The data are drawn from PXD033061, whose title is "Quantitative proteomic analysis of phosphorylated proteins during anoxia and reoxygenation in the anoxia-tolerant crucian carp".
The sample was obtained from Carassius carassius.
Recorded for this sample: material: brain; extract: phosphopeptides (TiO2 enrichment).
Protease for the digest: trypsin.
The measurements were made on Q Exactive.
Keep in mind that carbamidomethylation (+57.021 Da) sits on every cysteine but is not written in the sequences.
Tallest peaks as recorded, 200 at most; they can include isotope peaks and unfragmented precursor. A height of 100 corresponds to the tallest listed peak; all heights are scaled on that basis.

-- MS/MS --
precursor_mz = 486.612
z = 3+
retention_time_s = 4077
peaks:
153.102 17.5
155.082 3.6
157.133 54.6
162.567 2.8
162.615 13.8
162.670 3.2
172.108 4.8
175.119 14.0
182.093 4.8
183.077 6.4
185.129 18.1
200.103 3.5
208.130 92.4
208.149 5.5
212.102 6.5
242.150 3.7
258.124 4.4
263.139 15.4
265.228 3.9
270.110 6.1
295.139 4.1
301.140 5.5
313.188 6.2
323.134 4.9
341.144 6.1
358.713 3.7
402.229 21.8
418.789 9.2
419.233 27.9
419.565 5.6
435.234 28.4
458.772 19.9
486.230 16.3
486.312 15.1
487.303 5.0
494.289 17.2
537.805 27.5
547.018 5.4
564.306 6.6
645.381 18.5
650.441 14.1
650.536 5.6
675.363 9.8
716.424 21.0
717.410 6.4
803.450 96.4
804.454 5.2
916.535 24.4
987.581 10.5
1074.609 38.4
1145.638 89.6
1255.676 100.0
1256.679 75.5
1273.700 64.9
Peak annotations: y12-H2O+ 1255.68; y7+ 803.45; y11+ 1145.64; y12-H2O+ 13C 1256.68; y12+ 1273.70; a2+ 157.13; y10+ 1074.61; y10++ 537.81; y8+ 916.54; y7++ 402.23; y6+ 716.42; y8++ 458.77; y5+ 645.38; b2+ 185.13; y9++ 494.29; y9+ 987.58; b3+ 313.19; y7+ 13C 804.45; int(QA-CO) 172.11; int(AW) 258.12; y6++ 358.71; int(LQ) 242.15; int(QA) 200.10
Peptide: ALQASALSAWRGVK
Conf.: high, 99%
PTMs: none | Elemental formula: C65H108N20O18 | Cleavages seen: 8 of 13 | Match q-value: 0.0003 | Measured neutral mass: 1456.814 Da